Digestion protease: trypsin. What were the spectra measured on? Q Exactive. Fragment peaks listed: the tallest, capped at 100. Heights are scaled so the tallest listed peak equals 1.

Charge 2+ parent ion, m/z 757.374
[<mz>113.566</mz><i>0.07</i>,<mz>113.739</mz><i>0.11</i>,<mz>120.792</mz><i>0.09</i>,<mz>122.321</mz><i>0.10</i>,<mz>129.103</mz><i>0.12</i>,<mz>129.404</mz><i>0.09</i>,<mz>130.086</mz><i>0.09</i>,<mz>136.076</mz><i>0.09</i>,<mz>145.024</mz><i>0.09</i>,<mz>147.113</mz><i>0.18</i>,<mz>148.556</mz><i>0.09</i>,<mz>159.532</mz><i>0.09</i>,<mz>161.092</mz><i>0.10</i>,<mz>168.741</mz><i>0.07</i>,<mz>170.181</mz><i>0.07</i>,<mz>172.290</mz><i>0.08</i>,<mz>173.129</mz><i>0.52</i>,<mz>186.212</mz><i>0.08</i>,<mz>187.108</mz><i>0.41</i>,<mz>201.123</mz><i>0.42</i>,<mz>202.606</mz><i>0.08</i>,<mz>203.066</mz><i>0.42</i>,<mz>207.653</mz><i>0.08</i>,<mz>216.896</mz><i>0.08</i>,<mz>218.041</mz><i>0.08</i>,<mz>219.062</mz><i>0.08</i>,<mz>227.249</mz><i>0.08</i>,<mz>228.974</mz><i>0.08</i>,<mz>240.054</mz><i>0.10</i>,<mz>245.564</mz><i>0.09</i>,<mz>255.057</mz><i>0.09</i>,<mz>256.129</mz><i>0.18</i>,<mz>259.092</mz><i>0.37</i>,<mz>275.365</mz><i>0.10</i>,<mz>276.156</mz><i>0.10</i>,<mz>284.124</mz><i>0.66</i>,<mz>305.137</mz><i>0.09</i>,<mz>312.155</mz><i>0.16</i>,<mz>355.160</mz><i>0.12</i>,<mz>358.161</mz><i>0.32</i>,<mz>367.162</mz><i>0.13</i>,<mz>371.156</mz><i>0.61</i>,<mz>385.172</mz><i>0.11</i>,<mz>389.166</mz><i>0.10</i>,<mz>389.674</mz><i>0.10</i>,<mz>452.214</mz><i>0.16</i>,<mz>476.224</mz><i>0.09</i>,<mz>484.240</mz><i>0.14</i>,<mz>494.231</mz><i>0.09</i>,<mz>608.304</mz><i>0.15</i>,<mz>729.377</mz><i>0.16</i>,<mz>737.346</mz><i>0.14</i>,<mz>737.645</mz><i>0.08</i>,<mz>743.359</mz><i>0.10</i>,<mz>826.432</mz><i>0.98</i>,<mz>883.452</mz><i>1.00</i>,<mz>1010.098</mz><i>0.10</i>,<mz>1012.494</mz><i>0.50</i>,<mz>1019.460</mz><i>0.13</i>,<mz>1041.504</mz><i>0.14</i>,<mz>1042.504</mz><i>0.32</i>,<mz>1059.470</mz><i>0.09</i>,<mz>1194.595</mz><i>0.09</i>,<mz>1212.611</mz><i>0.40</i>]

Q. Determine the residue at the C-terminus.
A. Lysine, K.

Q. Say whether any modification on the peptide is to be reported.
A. No, there is none to report.

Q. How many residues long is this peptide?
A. It contains 14 residues.

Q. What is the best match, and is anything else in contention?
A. {"DSVSLEGPPQEVEK": 0.99}

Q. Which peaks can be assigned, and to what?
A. y_1-H2O (129.103), y_1-NH3 (130.086), y_1 (147.113), int. SL-CO (173.129), int. SV (187.108), int. SL (201.123), b_2 (203.066), y_2 (276.156), b_3-H2O (284.124), int. PQE (355.160), int. EVE (358.161), b_4-H2O (371.156), b_4 (389.166), int. PPQE (452.214), b_5-H2O (484.240), y_6 (729.377), y_7 (826.432), y_8 (883.452), y_9 (1012.494), y_11-H2O (1194.595), y_11 (1212.611)

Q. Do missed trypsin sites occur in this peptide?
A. Missed sites: 0.

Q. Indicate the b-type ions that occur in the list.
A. b2 and b4.

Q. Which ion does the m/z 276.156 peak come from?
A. The m/z 276.156 peak is y_2, meaning the last 2 residues (EK), charge 1+.

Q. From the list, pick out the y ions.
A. y1, y2, y6, y7, y8, y9 and y11.